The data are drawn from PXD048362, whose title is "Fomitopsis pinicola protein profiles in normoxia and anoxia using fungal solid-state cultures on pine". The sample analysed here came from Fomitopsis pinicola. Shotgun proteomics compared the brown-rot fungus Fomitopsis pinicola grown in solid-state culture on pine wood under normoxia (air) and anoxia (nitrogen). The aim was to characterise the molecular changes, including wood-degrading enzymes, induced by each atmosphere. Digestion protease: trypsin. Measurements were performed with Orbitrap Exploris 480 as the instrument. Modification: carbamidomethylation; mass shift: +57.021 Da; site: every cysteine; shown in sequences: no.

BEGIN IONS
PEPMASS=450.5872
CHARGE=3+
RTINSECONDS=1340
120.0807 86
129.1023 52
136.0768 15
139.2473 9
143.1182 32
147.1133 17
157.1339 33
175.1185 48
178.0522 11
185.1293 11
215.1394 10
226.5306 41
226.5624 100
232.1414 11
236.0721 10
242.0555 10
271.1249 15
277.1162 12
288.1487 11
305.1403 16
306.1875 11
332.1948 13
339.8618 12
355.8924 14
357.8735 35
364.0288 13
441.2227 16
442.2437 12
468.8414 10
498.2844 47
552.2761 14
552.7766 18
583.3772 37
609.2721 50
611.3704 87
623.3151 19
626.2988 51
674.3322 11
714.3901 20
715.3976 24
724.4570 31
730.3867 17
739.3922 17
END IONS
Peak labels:
175.1185  y1
271.1249  b2-NH3
288.1487  b2
305.1403  y5-NH3++
306.1875  b5++
441.2227  y3
498.2844  b4
583.3772  a5
609.2721  y5-NH3
611.3704  b5
626.2988  y5
724.4570  b6
739.3922  y6
Assignment: MRPILLQGHER
Confidence: very high, 99%
Lower-ranked matches: nothing close
Mods: none
Elemental formula: C58H100N20O15S
Monoisotopic mass: 1348.7398 Da
Precursor mass error: -0.0 ppm
Explained intensity: 39%
Cleavages seen: 6 of 10
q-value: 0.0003
From protein: Eukaryotic translation initiation factor 3 subunit I (TIF34, A0A165TTV4)
Protein positions: 1-11
Precursor neutral mass: 1348.740 Da
Residues whose order the peaks leave open: M1-R2, P3-I4, Q7-G8, H9-E10